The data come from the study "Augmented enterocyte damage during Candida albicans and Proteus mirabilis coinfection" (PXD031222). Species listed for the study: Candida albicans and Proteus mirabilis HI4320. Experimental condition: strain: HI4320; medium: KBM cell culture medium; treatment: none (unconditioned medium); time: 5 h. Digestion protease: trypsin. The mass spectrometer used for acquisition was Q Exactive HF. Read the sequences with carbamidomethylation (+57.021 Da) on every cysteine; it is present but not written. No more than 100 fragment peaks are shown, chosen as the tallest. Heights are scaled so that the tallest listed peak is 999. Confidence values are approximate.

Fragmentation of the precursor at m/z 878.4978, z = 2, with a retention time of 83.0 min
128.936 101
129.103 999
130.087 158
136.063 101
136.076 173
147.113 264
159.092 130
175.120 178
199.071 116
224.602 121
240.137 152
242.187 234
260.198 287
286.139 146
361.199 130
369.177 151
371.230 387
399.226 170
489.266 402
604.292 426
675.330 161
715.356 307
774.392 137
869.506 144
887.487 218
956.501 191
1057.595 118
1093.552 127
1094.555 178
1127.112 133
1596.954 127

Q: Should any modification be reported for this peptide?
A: Yes. What should be reported: deamidation on N12.

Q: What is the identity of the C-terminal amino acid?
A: Residue: lysine (K).

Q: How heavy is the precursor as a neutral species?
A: 1754.981 Da. Working: subtract the proton mass 1.00728 from the m/z, then multiply by 2.

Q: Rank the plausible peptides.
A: IKEINTGILVAN(deam)GGDLK
Confidence: 0.99
Other contenders: none found

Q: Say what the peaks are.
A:
* 129.103 = y1-H2O
* 604.292 = y6
* 489.266 = y5
* 371.230 = b3
* 260.198 = y2
* 147.113 = y1
* 242.187 = b2
* 887.487 = y9
* 399.226 = internal-LVAN(deam)
* 675.330 = y7
* 130.087 = y1-NH3
* 286.139 = internal-VAN(deam)
* 869.506 = b8
* 774.392 = y8
* 1057.595 = y11

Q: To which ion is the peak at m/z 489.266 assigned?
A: Identity of m/z 489.266: y5 - the last 5 residues (GGDLK), charge 1+.

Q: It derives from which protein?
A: Bifunctional protein GlmU (glmU, B4F0E9, Proteus mirabilis), residues 165 to 181.

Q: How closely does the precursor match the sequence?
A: Expected m/z 878.4962; deviation +1.8 ppm.